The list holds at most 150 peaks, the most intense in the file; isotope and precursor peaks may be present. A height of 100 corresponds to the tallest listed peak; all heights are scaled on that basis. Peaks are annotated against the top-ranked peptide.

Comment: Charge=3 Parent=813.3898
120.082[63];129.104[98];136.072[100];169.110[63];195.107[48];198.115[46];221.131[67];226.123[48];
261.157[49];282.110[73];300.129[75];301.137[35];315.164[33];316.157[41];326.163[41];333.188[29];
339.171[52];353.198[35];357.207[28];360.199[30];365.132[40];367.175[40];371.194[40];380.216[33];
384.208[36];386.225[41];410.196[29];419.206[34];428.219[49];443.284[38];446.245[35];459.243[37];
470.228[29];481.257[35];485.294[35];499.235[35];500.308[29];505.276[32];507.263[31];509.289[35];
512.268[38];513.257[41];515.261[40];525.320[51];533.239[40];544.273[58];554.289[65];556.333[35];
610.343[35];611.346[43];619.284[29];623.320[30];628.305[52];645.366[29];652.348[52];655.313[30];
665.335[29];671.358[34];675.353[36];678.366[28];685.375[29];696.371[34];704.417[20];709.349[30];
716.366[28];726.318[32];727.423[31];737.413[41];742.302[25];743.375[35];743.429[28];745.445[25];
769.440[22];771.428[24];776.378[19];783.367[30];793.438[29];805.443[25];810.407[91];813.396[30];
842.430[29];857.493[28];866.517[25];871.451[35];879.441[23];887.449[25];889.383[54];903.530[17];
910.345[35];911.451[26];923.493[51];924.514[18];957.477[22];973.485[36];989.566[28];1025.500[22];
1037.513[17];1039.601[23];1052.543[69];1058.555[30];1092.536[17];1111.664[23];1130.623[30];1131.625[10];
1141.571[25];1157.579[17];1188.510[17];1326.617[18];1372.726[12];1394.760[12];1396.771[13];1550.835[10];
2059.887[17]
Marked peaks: imm. F = 120.08, y3-NH3 = 316.16, y3 = 333.19, y6-H2O = 678.37, y6 = 696.37, b7 = 742.30, y7 = 810.41, b8 = 889.38, y8 = 923.49, y9 = 1052.54
Suggested sequence: DPQSAENFPSDVVELNSYLTGR 90%
PTMs: none
Error: +3.2 ppm
Intensity explained: 12%
Cleavages seen: 7 of 21
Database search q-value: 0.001
Protein: Coenzyme F420-dependent N5,N10-methylene tetrahydromethanopterin reductase and related flavin-dependent oxidoreductases (Cgl2311, Q8NN94)
Protein positions: 124-145
Neutral mass: 2437.148 Da
Stretches of unproven order: D1-N7, P9-V13, S17-L19, T20-R22

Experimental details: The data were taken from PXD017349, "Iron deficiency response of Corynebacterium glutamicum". Organism(s): Corynebacterium glutamicum ATCC 13032. The sample: strain: ATCC 13032; genotype: wild type; material: cells; medium: glucose minimal medium; time: late exponential phase; treatment: regular iron; dose: 36 µM iron. Protease: trypsin. Tandem mass spectra were obtained on TripleTOF 6600.